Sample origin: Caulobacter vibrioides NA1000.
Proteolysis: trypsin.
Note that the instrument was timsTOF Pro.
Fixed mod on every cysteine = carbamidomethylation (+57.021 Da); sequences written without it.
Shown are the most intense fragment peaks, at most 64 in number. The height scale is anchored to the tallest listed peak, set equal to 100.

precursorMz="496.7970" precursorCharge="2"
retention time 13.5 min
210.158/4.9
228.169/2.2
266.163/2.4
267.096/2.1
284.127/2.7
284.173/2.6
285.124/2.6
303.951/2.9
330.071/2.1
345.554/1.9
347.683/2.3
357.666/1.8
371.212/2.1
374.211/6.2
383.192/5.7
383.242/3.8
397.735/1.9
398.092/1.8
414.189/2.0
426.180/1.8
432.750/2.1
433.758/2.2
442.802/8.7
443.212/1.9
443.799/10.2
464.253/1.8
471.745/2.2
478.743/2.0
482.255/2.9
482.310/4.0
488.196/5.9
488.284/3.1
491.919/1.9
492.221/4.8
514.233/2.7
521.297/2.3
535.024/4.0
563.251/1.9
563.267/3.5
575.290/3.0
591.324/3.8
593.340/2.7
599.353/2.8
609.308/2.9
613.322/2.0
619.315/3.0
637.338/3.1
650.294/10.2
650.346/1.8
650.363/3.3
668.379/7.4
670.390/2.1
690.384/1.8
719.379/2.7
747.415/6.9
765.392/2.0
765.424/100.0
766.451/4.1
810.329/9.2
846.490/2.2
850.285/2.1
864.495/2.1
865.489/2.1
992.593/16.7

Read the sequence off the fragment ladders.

The precursor, m/z 496.7970 with charge state 2+, has neutral mass 991.579 Da.

We read the y series from the C-terminus, starting from water plus a proton (19.018):
y2 284.173: +265.155 = a gap that could be H + K
y3 383.242: +99.069 = V
y4 482.310: +99.068 = V
y 668.379: +186.069 = a gap that could be W, or A + D, or E + G
y 765.424: +97.045 = P
y 864.495: +99.071 = V
How far from the last y ion to MH+? 128.09 = K

The b-ion series, read from the N-terminus, with a start of 1.007 (one proton):
b2 228.169: +227.162 = a gap that could be K + V
b 846.490: +618.321 = an unassigned stretch
Step from the final b ion to the whole peptide (MH+ - H2O): 128.09 = K

b 846.490 plus y 284.173 differs from the neutral mass plus two protons by 137.07 = H

These steps get as far as KVP[186.069 Da]VVHK, leaving the gaps open.

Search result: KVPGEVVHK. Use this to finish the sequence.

The gap of 186.069 is GE, calculated 186.064.
Its calculated mass is 991.581 Da, and the precursor gives 991.579.

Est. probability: 0.99
Annotated peaks: 210.158 [b2-H2O]; 228.169 [b2]; 266.163 [y2-H2O]; 284.127 [int(PGE)]; 284.173 [y2]; 374.211 [y7-H2O^2]; 383.192 [int(VPGE)]; 383.242 [y3]; 432.750 [y8^2]; 482.310 [y4]; 488.284 [precursor-NH3^2]; 593.340 [b6-NH3]; 650.363 [y6-H2O]; 668.379 [y6]; 747.415 [y7-H2O]; 765.424 [y7]; 846.490 [b8]; 864.495 [y8]; 992.593 [precursor]